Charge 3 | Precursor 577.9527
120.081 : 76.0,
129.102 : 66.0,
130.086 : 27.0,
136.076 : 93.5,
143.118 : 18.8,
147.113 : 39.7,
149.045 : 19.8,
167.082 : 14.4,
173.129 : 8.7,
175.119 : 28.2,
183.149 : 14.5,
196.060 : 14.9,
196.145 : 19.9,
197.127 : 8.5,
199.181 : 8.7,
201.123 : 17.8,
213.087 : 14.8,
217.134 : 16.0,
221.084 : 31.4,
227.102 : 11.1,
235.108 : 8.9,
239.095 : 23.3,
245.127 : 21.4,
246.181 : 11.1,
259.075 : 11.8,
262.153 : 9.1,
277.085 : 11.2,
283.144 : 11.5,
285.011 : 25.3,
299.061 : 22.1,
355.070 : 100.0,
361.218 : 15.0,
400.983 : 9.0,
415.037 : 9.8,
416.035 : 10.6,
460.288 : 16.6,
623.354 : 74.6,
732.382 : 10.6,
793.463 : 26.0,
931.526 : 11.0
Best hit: EM[Oxidation]PFIASM[Oxidation]GIYVVSR, 99%
Chemical formula: C77H122N18O23S2
Matched intensity: 40%
Bond coverage: 7 of 14
Precursor neutral mass: 1730.836 Da
Fragment ions:
  175.12 y1
  262.15 y2
  361.22 y3
  460.29 y4
  623.35 y5
  793.46 y7
  277.09 b2
  245.13 y2-NH3
  213.09 b2-CH4SO
  259.08 b2-H2O
  120.08 imm F
  136.08 imm Y

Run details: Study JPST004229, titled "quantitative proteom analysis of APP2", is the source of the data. This sample is of Arabidopsis thaliana origin. Protease: trypsin. Instrument and fragmentation method: Orbitrap Exploris 480, HCD.